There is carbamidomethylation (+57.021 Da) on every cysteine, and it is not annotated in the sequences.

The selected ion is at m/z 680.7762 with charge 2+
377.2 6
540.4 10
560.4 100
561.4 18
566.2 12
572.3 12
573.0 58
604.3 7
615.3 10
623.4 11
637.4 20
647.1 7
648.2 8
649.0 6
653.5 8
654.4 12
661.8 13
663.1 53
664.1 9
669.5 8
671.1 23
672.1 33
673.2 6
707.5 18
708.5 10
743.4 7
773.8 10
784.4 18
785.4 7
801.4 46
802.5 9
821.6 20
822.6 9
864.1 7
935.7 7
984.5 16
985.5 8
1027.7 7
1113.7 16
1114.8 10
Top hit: SCEYNFPQCR
Est. probability: 99%
PTMs: only the fixed ones | Cleavages seen: 5 of 9 | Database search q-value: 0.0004 | Order not shown by the fragments: S1-C2, P7-R10
Explained peaks:
ion	m/z
b3	377.2
b4	540.4
y4	560.4
y4+i	561.4
y9^2 or b5-NH3	637.4
b5	654.4
precursor-H2O^2	672.1
y5	707.5
y5+i	708.5
b6-NH3	784.4
b6-NH3+i	785.4
b6	801.4
b6+i	802.5
y6	821.6
y6+i	822.6
y7	984.5
y7+i	985.5
y8	1113.7
y8+i	1114.8

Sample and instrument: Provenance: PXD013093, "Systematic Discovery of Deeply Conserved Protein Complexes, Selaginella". The sample comes from Selaginella moellendorffii. Sample details: run type: fraction series; material: green tissue; extract: native protein extract, size exclusion chromatography; fraction: SEC fraction 33. Digest: trypsin. Note that the instrument was Orbitrap Fusion Lumos. The fragment scans are low resolution (about ±0.5 m/z).